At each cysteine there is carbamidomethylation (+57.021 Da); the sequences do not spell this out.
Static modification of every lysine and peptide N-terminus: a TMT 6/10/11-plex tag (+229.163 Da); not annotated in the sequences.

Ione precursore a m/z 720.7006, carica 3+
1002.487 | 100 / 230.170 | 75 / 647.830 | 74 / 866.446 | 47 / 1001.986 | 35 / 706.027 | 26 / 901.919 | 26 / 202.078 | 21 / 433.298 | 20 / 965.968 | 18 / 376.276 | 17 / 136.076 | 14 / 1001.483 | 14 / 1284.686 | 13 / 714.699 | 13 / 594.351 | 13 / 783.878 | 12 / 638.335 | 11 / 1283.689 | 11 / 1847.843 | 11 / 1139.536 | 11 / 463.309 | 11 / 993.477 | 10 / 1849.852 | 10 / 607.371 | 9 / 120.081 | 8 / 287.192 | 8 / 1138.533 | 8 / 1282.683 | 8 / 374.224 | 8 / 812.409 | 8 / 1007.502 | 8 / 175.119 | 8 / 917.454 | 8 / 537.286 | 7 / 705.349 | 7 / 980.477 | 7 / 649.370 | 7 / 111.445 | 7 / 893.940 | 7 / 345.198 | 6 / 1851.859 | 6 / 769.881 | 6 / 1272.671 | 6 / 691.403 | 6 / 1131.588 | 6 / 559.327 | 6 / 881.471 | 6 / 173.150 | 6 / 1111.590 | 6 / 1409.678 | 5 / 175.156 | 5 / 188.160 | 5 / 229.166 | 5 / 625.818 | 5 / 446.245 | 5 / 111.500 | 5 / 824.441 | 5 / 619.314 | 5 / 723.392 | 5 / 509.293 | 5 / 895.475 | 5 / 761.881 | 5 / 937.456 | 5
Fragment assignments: no ion series assigned
Possible sequences: unknown

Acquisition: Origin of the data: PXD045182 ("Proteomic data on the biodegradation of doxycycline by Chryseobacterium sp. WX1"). The specimen is from Chryseobacterium sp. P567. Experimental condition: strain: WX1; material: cells; time: 24 h; medium: doxycycline degradation medium. Cleaved with trypsin. The spectra come from Orbitrap Exploris 480, and fragmentation was by HCD.